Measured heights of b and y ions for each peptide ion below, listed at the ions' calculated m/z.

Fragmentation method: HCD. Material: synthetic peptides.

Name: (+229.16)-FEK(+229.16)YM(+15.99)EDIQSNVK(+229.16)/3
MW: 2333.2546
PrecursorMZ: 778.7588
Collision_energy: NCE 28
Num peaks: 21
376.276 47 y1
377.239 8 b1
432.273 7 b3^2
475.344 17 y2
506.281 8 b2
513.805 9 b4^2
587.323 10 b5^2
589.387 21 y3
651.844 13 b6^2
676.419 55 y4
709.357 100 b7^2
765.899 42 b8^2
804.478 40 y5
829.929 40 b9^2
873.445 16 b10^2
917.562 53 y6
930.466 16 b11^2
979.519 6 y12^2
980.000 13 b12^2
1032.589 10 y7
1161.631 6 y8

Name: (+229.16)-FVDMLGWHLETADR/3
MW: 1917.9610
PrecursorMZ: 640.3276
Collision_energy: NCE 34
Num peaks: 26
175.119 40 y1
290.146 1 y2
361.183 5 y3
377.239 8 b1
421.212 58 y7^2
462.231 25 y4
476.307 6 b2
514.251 5 y8^2
542.762 8 y9^2
591.273 33 y5
591.334 40 b3
599.304 4 y10^2
608.313 22 b8^2
704.357 100 y6
722.374 46 b4
729.376 7 b10^2
771.872 2 y13^2
779.900 3 b11^2
835.459 24 b5
841.416 45 y7
872.932 6 b13^2
892.480 82 b6
1027.496 4 y8
1078.559 29 b7
1084.517 18 y9
1197.601 2 y10

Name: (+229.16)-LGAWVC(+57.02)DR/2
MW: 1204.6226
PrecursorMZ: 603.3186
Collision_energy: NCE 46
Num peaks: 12
175.119 100 y1
290.146 13 y2
343.254 21 b1
400.276 39 b2
450.177 9 y3
471.313 87 b3
549.245 6 y4
657.392 36 b4
735.324 6 y5
756.461 6 b5
806.361 4 y6
863.383 14 y7

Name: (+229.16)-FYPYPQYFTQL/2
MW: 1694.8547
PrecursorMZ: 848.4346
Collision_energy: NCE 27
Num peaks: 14
260.160 19 y2
361.208 20 y3
377.239 5 b1
508.277 7 y4
540.302 24 b2
671.340 4 y5
799.398 4 y6
800.418 100 b4
896.451 11 y7
1025.529 51 b6
1156.567 2 y9
1188.593 30 b7
1335.661 23 b8
1436.709 13 b9

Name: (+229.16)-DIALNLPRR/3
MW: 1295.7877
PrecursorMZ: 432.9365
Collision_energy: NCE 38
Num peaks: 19
175.119 44 y1
214.640 9 y3^2
271.182 9 y4^2
328.204 3 y5^2
345.197 29 b1
384.746 4 y6^2
420.264 9 y7^2
428.273 24 y3
458.281 59 b2
476.806 33 y8^2
529.318 100 b3
541.357 4 y4
561.845 5 b8^2
642.402 36 b4
655.400 7 y5
756.445 31 b5
768.484 3 y6
839.521 4 y7
869.529 3 b6

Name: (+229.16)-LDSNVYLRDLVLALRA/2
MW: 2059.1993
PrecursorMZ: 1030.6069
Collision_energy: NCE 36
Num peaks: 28
246.156 5 y2
343.254 10 b1
359.240 3 y3
430.277 6 y4
458.281 25 b2
543.361 2 y5
545.313 5 b3
642.430 3 y6
653.354 8 b9^2
659.356 10 b4
709.896 4 b10^2
755.514 37 y7
758.425 13 b5
759.430 8 b11^2
801.970 100 y14^2
815.972 12 b12^2
851.490 20 b13^2
859.483 3 y15^2
870.541 10 y8
908.033 11 b14^2
921.488 8 b6
986.083 22 b15^2
1034.572 6 b7
1190.673 4 b8
1305.700 17 b9
1602.933 3 y14
1630.937 2 b12
1701.974 2 b13

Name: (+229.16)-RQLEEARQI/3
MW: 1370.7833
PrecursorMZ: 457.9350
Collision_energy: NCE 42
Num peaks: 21
132.102 14 y1
193.639 34 b1^2
257.669 18 b2^2
260.160 6 y2
314.211 9 b3^2
378.732 50 b4^2
386.271 47 b1
416.262 7 y3
443.253 100 b5^2
478.772 45 b6^2
487.299 82 y4
514.330 3 b2
556.822 13 b7^2
616.341 34 y5
627.414 2 b3
745.384 35 y6
756.457 5 b4
858.468 9 y7
885.499 9 b5
956.536 7 b6
986.527 4 y8

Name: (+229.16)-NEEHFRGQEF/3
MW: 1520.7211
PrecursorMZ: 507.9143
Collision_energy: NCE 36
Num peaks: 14
166.086 62 y1
344.213 26 b1
370.182 26 b4^2
460.722 7 y7^2
473.256 85 b2
521.767 16 b6^2
550.278 20 b7^2
602.298 100 b3
614.307 50 b8^2
636.310 23 y5
678.828 27 b9^2
739.357 15 b4
783.378 63 y6
920.437 17 y7

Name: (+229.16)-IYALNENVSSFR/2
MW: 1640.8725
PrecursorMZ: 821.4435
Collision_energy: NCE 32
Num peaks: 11
175.119 61 y1
322.187 12 y2
343.254 100 b1
409.219 11 y3
496.251 17 y4
506.318 64 b2
577.355 76 b3
595.320 11 y5
690.439 47 b4
709.363 34 y6
804.482 33 b5

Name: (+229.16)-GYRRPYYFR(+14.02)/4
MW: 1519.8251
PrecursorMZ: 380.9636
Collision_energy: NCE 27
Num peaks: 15
189.135 28 y1
250.137 2 y3^2
254.824 21 b4^3
287.192 14 b1
303.682 14 b3^2
336.203 100 y2
380.195 11 y5^2
395.884 17 b7^3
444.907 7 b8^3
450.255 12 b2
458.245 100 y6^2
499.266 70 y3
593.322 2 b7^2
662.330 12 y4
759.382 11 y5

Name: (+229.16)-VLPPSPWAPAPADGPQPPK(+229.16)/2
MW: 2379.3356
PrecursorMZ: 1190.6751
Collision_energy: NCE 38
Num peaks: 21
329.239 89 b1
376.276 65 y1
442.323 65 b2
473.328 33 y2
539.375 7 b3
568.319 2 y9^2
570.381 100 y3
698.440 1 y4
723.460 12 b5
795.493 5 y5
852.514 27 y6
967.541 3 y7
970.017 2 y17^2
1006.592 5 b7
1038.578 2 y8
1077.629 6 b8
1135.631 13 y9
1206.668 2 y10
1245.719 2 b10
1303.721 9 y11
1374.758 2 y12

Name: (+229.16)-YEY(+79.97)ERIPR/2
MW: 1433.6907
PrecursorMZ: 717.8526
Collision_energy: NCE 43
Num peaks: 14
175.119 72 y1
272.172 100 y2
385.256 39 y3
393.234 45 b1
522.276 51 b2
525.728 41 b5^2
541.357 12 y4
582.270 5 b6^2
630.797 8 b7^2
765.306 16 b3
894.348 22 b4
1042.472 4 y7
1050.449 6 b5
1163.534 7 b6

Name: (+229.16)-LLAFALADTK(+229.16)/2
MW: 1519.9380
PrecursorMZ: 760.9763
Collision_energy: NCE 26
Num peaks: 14
343.254 33 b1
456.338 33 b2
477.323 100 y2
527.375 67 b3
663.387 33 y4
674.444 33 b4
745.481 33 b5
776.472 33 y5
847.509 33 y6
858.565 33 b6
994.577 33 y7
1044.629 67 b8
1065.614 33 y8
1178.698 33 y9

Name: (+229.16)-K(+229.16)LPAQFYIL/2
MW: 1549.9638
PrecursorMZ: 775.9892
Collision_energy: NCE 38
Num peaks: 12
245.186 5 y2
434.805 15 b4^2
498.834 100 b5^2
572.368 89 b6^2
587.428 13 b1
653.900 36 b7^2
700.512 10 b2
710.442 4 b8^2
868.602 4 b4
996.661 8 b5
1143.729 5 b6
1306.792 2 b7